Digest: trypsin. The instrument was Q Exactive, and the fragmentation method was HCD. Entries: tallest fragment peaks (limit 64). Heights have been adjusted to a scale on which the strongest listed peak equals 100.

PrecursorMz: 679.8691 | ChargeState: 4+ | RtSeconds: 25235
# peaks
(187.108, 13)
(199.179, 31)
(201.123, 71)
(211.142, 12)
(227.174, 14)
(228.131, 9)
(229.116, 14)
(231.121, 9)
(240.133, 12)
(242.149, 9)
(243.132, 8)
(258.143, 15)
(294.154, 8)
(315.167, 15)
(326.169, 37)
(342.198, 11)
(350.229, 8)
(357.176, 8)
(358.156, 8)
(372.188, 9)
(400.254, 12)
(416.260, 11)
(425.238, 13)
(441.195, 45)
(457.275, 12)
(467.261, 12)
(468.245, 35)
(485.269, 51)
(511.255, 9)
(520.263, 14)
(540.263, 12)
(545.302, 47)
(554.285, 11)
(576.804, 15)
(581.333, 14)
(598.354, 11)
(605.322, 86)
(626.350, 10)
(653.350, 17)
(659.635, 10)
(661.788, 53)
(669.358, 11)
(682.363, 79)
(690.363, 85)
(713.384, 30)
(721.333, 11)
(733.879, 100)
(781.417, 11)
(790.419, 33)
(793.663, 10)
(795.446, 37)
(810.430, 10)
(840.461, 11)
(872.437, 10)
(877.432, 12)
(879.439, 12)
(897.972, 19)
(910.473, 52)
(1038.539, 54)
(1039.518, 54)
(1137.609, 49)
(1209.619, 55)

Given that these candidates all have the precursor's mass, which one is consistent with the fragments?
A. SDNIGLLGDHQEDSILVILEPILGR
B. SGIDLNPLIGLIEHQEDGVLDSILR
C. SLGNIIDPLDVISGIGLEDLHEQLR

The answer is SLGNIIDPLDVISGIGLEDLHEQLR, option C. The matched b and y ions number 1 for A, 2 for B and 22 for C.

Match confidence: almost certain, 99%
What each peak is: 199.179 internal II-CO; 201.123 b2; 211.142 internal PL; 227.174 internal II; 229.116 internal ID; 240.133 b3-H2O; 242.149 internal QL; 243.132 internal LE; 258.143 b3; 315.167 internal SGIG; 326.169 internal IDP; 372.188 b4; 416.260 y3; 425.238 internal PLDV; 441.195 internal DPLD; 457.275 a5; 467.261 b5-H2O; 468.245 b5-NH3; 485.269 b5; 511.255 y8-H2O(2+); 520.263 y8(2+); 545.302 y4; 576.804 y9(2+); 581.333 b6-NH3; 598.354 b6; 605.322 y10(2+); 653.350 y11-NH3(2+); 682.363 y5; 690.363 y12(2+); 713.384 b7; 733.879 y13(2+); 781.417 y14-H2O(2+); 790.419 y14(2+); 795.446 y6; 810.430 b8; 910.473 y7; 1038.539 b10; 1039.518 y8; 1137.609 b11; 1209.619 y10